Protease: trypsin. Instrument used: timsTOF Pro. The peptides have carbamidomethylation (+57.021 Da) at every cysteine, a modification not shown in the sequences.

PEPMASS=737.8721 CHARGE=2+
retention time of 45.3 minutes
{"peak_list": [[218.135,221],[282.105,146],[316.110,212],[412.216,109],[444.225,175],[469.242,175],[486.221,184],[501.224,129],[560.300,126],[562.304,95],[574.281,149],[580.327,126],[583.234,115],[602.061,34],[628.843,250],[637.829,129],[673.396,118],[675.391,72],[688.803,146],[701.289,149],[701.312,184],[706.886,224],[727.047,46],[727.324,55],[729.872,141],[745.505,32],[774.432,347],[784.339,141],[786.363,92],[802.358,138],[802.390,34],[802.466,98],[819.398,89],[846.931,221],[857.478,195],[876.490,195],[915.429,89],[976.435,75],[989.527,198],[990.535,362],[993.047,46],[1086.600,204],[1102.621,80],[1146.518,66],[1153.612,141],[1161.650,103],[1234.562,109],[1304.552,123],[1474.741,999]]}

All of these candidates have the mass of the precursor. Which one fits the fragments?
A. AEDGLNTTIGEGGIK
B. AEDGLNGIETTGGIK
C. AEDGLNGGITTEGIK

A, AEDGLNTTIGEGGIK.

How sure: very high, 99%
Peaks accounted for: 316.110 -> b3 | 486.221 -> b5 | 560.300 -> y6 | 580.327 -> y12^2+ | 583.234 -> b6-17 | 637.829 -> y13^2+ | 673.396 -> y7 | 701.312 -> b7 | 774.432 -> y8 | 784.339 -> b8-18 | 802.358 -> b8 | 857.478 -> y9-18 | 915.429 -> b9 | 989.527 -> y10 | 1102.621 -> y11 | 1474.741 -> p